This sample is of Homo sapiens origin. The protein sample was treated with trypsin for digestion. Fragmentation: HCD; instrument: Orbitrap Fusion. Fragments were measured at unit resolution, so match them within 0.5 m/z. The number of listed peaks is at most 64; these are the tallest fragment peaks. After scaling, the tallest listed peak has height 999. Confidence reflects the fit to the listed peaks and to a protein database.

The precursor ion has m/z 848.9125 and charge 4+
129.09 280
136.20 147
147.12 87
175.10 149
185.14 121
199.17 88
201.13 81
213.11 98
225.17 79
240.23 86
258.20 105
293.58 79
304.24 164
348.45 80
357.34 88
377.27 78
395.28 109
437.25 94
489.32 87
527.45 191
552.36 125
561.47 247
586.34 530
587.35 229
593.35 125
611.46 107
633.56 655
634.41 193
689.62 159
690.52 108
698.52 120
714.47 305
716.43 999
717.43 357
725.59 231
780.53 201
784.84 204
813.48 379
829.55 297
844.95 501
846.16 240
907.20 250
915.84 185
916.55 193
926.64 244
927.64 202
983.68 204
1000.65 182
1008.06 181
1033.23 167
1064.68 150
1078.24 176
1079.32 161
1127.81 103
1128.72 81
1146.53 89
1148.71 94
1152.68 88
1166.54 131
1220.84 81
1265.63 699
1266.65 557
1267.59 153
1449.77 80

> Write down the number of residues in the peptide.
Number of residues: 30.

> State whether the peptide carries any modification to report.
No reportable modification.

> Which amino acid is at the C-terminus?
The residue is arginine (R).

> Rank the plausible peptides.
EQHTDGTLKEVGEDYQIAIPDSHLPVSEER
Probability correct: 0.99

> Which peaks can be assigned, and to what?
175.10: y(1); 304.24: y(2); 716.43: y(6); 829.55: y(7); 527.45: y(9)^2; 1265.63: y(11); 633.56: y(11)^2; 1449.77: y(13); 725.59: y(13)^2; 1078.24: y(19)^2; 1127.81: y(20)^2; 258.20: b(2); 395.28: b(3); 915.84: b(16)^2; 1008.06: b(18)^2; 1064.68: b(19)^2; 240.23: b(2)-H2O; 377.27: b(3)-H2O; 593.35: b(5)-H2O; 907.20: b(16)-H2O^2; 136.20: imm(Y); 717.43: y(6) 13C; 1266.65: y(11) 13C

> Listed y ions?
y1, y2, y6, y7, y9, y11, y13, y19 and y20.

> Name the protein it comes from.
Rho guanine nucleotide exchange factor 12 (ARHGEF12, Q9NZN5), residues 1218 to 1247.